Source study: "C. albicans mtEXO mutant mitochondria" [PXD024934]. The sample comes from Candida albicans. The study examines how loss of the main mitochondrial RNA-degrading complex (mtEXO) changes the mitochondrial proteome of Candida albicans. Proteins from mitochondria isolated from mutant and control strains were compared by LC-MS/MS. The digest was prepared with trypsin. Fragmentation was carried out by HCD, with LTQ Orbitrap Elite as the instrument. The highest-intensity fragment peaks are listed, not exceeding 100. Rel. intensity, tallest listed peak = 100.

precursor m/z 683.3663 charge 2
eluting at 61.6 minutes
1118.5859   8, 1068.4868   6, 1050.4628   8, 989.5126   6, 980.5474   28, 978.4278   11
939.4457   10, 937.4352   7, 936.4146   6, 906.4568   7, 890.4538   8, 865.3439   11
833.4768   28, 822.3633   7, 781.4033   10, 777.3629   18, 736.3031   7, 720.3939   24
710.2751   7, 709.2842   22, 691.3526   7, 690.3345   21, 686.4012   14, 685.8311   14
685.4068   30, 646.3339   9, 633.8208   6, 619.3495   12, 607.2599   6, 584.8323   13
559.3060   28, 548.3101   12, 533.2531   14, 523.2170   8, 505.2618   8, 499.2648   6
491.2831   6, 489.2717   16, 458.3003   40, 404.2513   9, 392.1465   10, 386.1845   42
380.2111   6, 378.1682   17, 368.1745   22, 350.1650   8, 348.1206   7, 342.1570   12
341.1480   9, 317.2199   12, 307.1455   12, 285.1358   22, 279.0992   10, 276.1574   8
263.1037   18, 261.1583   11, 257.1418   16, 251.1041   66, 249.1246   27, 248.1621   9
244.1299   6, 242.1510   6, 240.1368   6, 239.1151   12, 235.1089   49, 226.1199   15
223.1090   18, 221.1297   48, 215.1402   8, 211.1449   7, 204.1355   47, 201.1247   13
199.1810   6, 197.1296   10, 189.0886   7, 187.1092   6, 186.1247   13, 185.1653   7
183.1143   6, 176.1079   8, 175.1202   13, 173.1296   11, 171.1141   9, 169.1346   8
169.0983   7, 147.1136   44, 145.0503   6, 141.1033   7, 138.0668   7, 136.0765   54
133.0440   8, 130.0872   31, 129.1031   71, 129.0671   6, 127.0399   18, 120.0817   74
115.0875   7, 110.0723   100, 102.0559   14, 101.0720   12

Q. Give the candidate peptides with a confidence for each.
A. FTHFLTAGSSIGK 99%

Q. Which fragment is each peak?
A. 147.11 (y1), 204.14 (y2), 317.22 (y3), 404.25 (y4), 491.28 (y5), 548.31 (y6), 619.35 (y7), 720.39 (y8), 833.48 (y9), 980.55 (y10), 559.31 (y11++), 249.12 (b2), 386.18 (b3), 533.25 (b4), 646.33 (b5), 129.10 (y1-H2O), 130.09 (y1-NH3), 186.12 (y2-H2O), 187.11 (y2-NH3), 368.17 (b3-H2O), 221.13 (a2), 505.26 (a4), 499.26 (int(THFL)), 110.07 (immonium H), 120.08 (immonium F)
Another precursor seems to contribute: TFEVISPSTEEK [z=2] - 276.16 (y2), 378.17 (b3), 690.33 (y6), 777.36 (y7), 890.45 (y8)